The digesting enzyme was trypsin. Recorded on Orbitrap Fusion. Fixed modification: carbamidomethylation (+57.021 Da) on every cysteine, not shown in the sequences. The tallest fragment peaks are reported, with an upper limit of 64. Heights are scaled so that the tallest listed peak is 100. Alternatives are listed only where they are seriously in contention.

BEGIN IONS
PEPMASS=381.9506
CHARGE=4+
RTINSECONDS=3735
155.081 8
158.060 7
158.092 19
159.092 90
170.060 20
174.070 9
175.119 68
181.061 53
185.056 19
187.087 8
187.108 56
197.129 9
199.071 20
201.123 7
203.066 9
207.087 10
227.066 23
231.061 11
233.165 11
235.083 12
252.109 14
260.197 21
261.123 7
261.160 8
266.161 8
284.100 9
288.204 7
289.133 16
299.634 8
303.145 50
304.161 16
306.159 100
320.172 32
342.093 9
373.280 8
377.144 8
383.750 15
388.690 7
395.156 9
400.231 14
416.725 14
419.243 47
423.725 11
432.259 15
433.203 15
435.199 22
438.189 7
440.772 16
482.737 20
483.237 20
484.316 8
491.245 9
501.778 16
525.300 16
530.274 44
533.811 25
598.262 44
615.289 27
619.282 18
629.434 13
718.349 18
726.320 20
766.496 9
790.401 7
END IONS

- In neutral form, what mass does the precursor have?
  1523.773 Da, calculated as (m/z − 1.00728) × 4.

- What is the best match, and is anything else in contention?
  EDDVWNHKQLLK, probability 99%

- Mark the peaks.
  260.197 y2
373.280 y3
629.434 y5
766.496 y6
383.750 y6 2+
440.772 y7 2+
533.811 y8 2+
484.316 y4-NH3
432.259 y7-NH3 2+
525.300 y8-NH3 2+
227.066 b2-H2O
342.093 b3-H2O
438.189 int(WNH)
159.092 imm W
Likely co-fragmented peptide: YRYDQLMR, charge 3, m/z 382.19; its peaks: y1 175.119, y2 306.159, b2 320.172, y3 419.243, b3 483.237, b4 598.262, b5 726.320